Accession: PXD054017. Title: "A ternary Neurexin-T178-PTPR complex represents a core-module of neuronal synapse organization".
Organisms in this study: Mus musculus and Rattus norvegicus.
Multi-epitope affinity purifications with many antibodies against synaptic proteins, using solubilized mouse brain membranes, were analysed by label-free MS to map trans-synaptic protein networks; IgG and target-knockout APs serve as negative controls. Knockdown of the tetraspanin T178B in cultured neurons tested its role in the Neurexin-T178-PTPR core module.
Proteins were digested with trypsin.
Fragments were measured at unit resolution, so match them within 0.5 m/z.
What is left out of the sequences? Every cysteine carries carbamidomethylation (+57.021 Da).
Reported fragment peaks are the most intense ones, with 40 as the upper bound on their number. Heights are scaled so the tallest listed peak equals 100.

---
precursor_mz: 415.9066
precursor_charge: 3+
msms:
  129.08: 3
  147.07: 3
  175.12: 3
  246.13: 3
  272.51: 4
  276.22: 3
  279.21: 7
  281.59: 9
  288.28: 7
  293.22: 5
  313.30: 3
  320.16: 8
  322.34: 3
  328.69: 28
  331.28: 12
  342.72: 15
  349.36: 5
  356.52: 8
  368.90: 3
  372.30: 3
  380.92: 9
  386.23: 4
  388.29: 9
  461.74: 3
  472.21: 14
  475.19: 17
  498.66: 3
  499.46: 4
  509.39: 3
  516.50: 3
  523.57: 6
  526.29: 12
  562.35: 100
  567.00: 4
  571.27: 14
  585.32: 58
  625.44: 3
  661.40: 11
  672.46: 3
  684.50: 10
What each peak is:
129.08: y1-H2O
147.07: y1
281.59: y5++
293.22: b5++
331.28: y6++
342.72: b6++
386.23: b7++
388.29: y3
472.21: b4
475.19: y4
562.35: y5
567.00: y10++
585.32: b5
661.40: y6
684.50: b6
Top hit: IKDDIVSSLQK
Confidence: high, 99%
Alternative assignments: none
Chemical formula: C54H96N14O19
Matched intensity: 64%
Bonds covered: 7 of 10
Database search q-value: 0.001
Observed mass: 1244.698 Da